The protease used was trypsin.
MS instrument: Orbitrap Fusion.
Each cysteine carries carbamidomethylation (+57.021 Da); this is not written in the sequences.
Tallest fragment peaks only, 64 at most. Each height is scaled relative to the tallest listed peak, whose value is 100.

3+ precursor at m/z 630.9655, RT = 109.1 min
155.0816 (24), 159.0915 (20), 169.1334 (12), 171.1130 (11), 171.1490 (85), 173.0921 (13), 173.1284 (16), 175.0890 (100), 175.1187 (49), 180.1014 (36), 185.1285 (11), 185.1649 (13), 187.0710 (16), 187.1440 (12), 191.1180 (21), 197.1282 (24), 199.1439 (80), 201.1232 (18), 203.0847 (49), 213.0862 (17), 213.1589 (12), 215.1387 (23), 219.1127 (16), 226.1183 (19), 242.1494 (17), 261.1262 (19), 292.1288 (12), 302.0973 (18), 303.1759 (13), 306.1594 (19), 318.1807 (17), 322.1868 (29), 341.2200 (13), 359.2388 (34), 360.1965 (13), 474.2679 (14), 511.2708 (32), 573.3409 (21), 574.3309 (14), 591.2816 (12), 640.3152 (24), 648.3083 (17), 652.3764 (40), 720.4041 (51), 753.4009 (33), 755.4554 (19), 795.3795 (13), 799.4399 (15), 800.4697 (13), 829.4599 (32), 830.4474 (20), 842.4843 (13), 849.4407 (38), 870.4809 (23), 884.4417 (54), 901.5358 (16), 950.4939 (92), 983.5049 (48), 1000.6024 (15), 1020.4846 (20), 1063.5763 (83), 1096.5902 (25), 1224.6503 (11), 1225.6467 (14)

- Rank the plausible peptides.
  AMADDYGALVMLEHAGAR
Certainty: near certain

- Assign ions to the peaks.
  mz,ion
175.1187,y(1)
303.1759,y(3)
511.2708,y(5)
640.3152,y(6)
753.4009,y(7)
884.4417,y(8)
983.5049,y(9)
1096.5902,y(10)
1224.6503,y(12)
203.0847,b(2)
175.0890,a(2)
242.1494,internal GAL
292.1288,internal YGA
302.0973,internal ADD
341.2200,internal GALV
1225.6467,y(12) isotope
Further peaks fit a co-eluting peptide: VVITEFVDIAR (2+, m/z 631.36): b(2) 199.1439, y(3) 359.2388, y(4) 474.2679, y(6) 720.4041, y(7) 849.4407, y(8) 950.4939, y(9) 1063.5763